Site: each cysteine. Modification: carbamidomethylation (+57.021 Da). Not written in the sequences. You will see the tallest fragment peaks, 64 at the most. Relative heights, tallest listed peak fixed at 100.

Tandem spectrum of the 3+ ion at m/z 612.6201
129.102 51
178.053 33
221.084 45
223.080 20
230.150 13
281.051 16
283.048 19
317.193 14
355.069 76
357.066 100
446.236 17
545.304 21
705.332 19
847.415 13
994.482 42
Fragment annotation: 317.193 y3+, 446.236 y4+, 545.304 y5+, 705.332 y6+
Proposed sequence: KAEEQETSDLCVEAAR, 90%
Bonds covered: 4 of 15
Measured neutral mass: 1834.838 Da

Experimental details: Conditions of this sample: material: biological traces on historical clothing; extract: SDS-PAGE single band, trypsin digest. Enzyme: trypsin. Note that the instrument was Orbitrap Astral.